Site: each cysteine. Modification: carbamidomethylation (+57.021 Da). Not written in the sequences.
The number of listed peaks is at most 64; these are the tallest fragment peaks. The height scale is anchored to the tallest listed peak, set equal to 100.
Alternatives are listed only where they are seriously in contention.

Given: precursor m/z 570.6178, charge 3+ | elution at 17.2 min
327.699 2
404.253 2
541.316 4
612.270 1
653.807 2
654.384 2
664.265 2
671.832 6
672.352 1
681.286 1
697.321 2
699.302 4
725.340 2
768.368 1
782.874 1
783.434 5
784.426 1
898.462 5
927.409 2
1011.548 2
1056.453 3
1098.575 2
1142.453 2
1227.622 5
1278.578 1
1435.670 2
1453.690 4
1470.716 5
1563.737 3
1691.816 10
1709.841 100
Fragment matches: y6^2+ (327.699) | y4 (404.253) | y5 (541.316) | b5 (612.270) | b11^2+ (653.807) | y6 (654.384) | y12^2+ (671.832) | b6-H2O (681.286) | b12^2+ (697.321) | b6 (699.302) | y7 (783.434) | y8 (898.462) | b8 (927.409) | y9 (1011.548) | b9 (1056.453) | y10 (1098.575) | y11 (1227.622) | y13-NH3 (1453.690) | y13 (1470.716) | b14 (1563.737) | precursor (1709.841)
Best match: (-17.03)-QKQDESLDELHSAVK (99%)
Mods: cyclisation to pyroglutamate on the N-terminus | Formula: C72H116N20O28 | Share of listed intensity explained: 87% | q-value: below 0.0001 | Precursor neutral mass: 1708.832 Da | Order not shown by the fragments: Q1-K2, A13-V14

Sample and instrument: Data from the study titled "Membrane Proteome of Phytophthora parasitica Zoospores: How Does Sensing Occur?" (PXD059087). Species sampled: Phytophthora nicotianae. Conditions of this sample: material: zoospore flagella membrane fraction; time: zoospore stage; medium: V8 liquid medium, then 2% water agar for 7 days, zoospores released in water; extract: membrane-enriched (Mem-PER), SDS-PAGE gel band in-gel tryptic digest. Enzyme used for proteolysis: trypsin. Mass spectrometer: timsTOF Pro.